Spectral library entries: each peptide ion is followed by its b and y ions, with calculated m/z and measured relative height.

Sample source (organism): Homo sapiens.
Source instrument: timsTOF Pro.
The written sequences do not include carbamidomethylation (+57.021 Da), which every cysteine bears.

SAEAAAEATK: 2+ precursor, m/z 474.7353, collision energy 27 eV
[288.12]=49 "b3"
[359.16]=47 "b4"
[430.19]=59 "b5"
[448.24]=50 "y4"
[501.23]=36 "b6"
[519.28]=100 "y5"
[590.31]=46 "y6"
[661.35]=82 "y7"
[790.39]=63 "y8"

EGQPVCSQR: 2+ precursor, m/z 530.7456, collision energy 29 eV
[315.13]=33 "b3"
[390.21]=48 "y3"
[550.24]=64 "y4"
[649.31]=50 "y5"
[746.36]=100 "y6"

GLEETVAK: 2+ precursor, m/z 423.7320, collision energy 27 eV
[300.16]=40 "b3"
[317.22]=77 "y3"
[418.27]=49 "y4"
[530.25]=21 "b5"
[547.31]=55 "y5"
[676.35]=100 "y6"

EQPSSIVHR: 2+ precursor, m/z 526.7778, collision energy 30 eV
[258.11]=33 "b2"
[312.18]=34 "y2"
[411.25]=31 "y3"
[524.33]=26 "y4"
[611.36]=55 "y5"
[642.31]=26 "b6"
[698.39]=55 "y6"
[741.38]=64 "b7"
[795.45]=100 "y7"
[923.51]=24 "y8"

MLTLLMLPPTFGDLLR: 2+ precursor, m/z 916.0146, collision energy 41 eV
[346.18]=81 "b3"
[459.26]=21 "b4"
[572.35]=23 "b5"
[573.34]=46 "y5"
[703.39]=40 "b6"
[816.47]=26 "b7"
[913.52]=14 "b8"
[918.50]=13 "y8"
[1015.56]=100 "y9"
[1128.64]=6 "y10"
[1259.68]=9 "y11"
[1372.77]=7 "y12"

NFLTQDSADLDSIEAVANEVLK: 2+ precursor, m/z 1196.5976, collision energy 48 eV
[262.12]=83 "b2"
[375.20]=55 "b3"
[602.35]=58 "y5"
[673.39]=100 "y6"
[772.46]=42 "y7"
[843.49]=42 "y8"
[877.41]=46 "b8"
[972.54]=45 "y9"
[992.43]=71 "b9"
[1105.52]=52 "b10"
[1172.65]=42 "y11"
[1400.76]=31 "y13"
[1420.66]=17 "b13"
[1620.74]=29 "b15"
[1673.86]=14 "y16"

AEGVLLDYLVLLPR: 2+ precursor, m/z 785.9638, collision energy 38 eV
[498.34]=80 "y4"
[597.41]=100 "y5"
[710.49]=9 "y6"
[861.44]=20 "b8"
[974.52]=72 "b9"
[988.58]=50 "y8"
[1101.67]=10 "y9"
[1214.75]=60 "y10"

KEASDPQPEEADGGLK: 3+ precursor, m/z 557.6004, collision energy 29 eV
[374.24]=52 "y4"
[416.21]=52 "b4"
[458.22]=52 "y9 2+"
[489.27]=50 "y5"
[531.24]=48 "b5"
[560.30]=78 "y6"
[628.29]=32 "b6"
[689.35]=79 "y7"
[756.35]=92 "b7"
[818.39]=39 "y8"
[915.44]=100 "y9"